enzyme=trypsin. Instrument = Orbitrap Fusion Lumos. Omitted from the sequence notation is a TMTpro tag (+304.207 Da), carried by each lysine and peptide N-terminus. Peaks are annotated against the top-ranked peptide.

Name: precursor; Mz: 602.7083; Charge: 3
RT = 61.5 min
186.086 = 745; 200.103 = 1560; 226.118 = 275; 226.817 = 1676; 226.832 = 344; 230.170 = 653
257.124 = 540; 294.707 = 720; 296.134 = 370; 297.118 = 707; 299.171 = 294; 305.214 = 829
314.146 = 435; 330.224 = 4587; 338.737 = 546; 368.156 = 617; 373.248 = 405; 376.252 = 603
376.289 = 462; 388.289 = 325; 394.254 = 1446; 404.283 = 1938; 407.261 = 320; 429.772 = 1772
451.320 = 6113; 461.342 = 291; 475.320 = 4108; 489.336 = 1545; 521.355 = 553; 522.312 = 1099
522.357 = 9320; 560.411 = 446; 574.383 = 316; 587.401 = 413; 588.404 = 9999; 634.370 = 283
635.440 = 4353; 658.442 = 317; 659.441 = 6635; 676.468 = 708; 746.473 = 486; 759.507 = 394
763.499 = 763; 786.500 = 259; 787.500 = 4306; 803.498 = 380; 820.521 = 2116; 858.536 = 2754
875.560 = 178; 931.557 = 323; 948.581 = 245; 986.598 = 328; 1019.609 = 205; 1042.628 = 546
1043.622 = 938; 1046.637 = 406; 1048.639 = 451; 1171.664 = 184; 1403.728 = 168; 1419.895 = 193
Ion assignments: 451.320 (y1 +K), 522.357 (y2 +A), 635.440 (y3 +L), 763.499 (y4 +Q), 820.521 (y5 +G), 948.581 (y6 +Q), 1019.609 (y7 +A), 404.283 (b1 +V), 475.320 (b2 +A), 588.404 (b3 +L), 659.441 (b4 +A), 787.500 (b5 +Q), 858.536 (b6 +A), 986.598 (b7 +Q), 1043.622 (b8 +G), 746.473 (y4-NH3), 803.498 (y5-NH3), 931.557 (y6-NH3), 376.289 (a1), 560.411 (a3), 759.507 (a5), 186.086 (int QG), 200.103 (int AQ), 257.124 (int AQG), 299.171 (int GQL), 314.146 (int QGQ), 305.214 (intact tag)
First choice: VALAQAQGQLAK
Posterior probability: 0.99
Modifications: only the fixed ones | Monoisotopic mass: 1805.1020 Da | Error: +0.6 ppm | Bond coverage: 11 of 11 | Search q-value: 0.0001 | Observed mass: 1805.103 Da | Order not fixed by the main ion series: none